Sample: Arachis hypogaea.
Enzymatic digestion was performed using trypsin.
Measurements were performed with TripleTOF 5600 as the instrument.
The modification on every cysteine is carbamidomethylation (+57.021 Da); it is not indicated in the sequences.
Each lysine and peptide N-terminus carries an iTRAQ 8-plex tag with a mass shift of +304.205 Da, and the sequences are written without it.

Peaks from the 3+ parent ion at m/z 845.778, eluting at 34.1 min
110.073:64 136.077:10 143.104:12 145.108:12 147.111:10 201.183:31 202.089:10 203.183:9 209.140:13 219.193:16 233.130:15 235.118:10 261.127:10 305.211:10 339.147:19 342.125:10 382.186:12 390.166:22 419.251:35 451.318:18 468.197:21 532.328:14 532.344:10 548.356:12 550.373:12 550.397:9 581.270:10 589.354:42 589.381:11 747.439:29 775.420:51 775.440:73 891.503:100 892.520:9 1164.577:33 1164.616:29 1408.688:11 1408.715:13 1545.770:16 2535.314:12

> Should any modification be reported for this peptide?
No modification to report.

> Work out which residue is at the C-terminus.
Lysine, symbol K.

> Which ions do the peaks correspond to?
451.318 -> y1; 550.397 -> y2; 891.503 -> y5; 419.251 -> b1; 532.344 -> b2; 589.354 -> b3; 775.440 -> b4; 1164.616 -> b7; 1408.715 -> b9; 1545.770 -> b10; 747.439 -> a4; 382.186 -> PFH internal; 390.166 -> PYE internal; 110.073 -> imm H; 136.077 -> imm Y; 305.211 -> tag ion

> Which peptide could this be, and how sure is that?
1. NLGWPYEPFHVPEDVK, probability 99%

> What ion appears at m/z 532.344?
m/z 532.344 is labelled b2, which refers to the first 2 residues (NL), charge 1+.

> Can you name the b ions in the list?
b1, b2, b3, b4, b7, b9 and b10.